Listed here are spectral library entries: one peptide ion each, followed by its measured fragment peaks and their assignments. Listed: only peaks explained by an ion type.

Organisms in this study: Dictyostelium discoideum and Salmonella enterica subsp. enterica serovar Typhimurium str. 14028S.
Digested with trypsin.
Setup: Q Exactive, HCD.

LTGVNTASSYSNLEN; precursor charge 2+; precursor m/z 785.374
• 102.055   14 [immonium E]
• 133.060   90 [y1+]
• 136.075   57 [immonium Y]
• 187.144   17 [a2+]
• 202.081   19 [internal SN]
• 215.138   32 [b2+]
• 216.097   7 [internal NT]
• 228.133   15 [internal NL]
• 243.133   39 [internal LE]
• 244.092   100 [y2-H2O+]
• 254.149   17 [b3-H2O+]
• 262.101   30 [y2+]
• 272.158   6 [b3+]
• 315.166   13 [internal VNT]
• 343.232   13 [a4+]
• 357.174   16 [y3-H2O+]
• 371.227   8 [b4+]
• 372.184   8 [internal TGVN]
• 639.346   7 [b7-H2O+]
• 813.402   8 [b9-H2O+]
• 831.410   7 [b9+]
• 976.484   10 [b10-H2O+]
• 977.455   7 [b10-NH3+]
• 1063.491   18 [b11-H2O+]
• 1177.532   17 [b12-H2O+]
• 1195.542   18 [b12+]
Reliability: 99%

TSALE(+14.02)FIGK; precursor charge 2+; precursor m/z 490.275
• 120.080   100 [immonium F]
• 129.102   60 [y1-H2O+]
• 130.086   25 [y1-NH3+]
• 147.112   29 [y1+]
• 159.075   13 [internal SA]
• 161.091   89 [a2+]
• 171.076   56 [b2-H2O+]
• 189.086   40 [b2+]
• 204.133   56 [y2+]
• 242.112   42 [b3-H2O+]
• 291.132   16 [internal E(+14.02)F]
• 317.216   38 [y3+]
• 328.185   35 [internal ALE(+14.02)]
• 404.217   23 [internal LE(+14.02)F]
• 464.285   34 [y4+]
• 475.250   16 [internal ALE(+14.02)F]
• 607.343   46 [y5+]
• 720.429   43 [y6+]
• 791.461   51 [y7+]
• 878.489   24 [y8+]
Reliability: 90%

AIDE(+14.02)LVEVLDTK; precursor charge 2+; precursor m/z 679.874
• 129.102   17 [y1-H2O+]
• 130.086   7 [y1-NH3+]
• 147.112   14 [y1+]
• 157.133   100 [a2+]
• 185.128   33 [b2+]
• 185.163   7 [internal LV-CO]
• 201.122   6 [internal ID-CO]
• 213.158   6 [internal LV]
• 229.117   18 [internal ID]
• 231.096   14 [internal DE(+14.02)-CO]
• 248.159   32 [y2+]
• 259.091   26 [internal DE(+14.02)]
• 300.152   33 [b3+]
• 328.186   10 [internal VEV]
• 363.186   22 [y3+]
• 372.174   23 [internal IDE(+14.02)]
• 415.216   7 [a4+]
• 443.211   19 [b4+]
• 471.242   6 [internal DE(+14.02)LV]
• 476.268   18 [y4+]
• 556.295   7 [b5+]
• 575.338   22 [y5+]
• 704.380   29 [y6+]
• 803.445   47 [y7+]
• 916.531   21 [y8+]
• 1059.587   9 [y9+]
• 1174.614   29 [y10+]
Reliability: 90%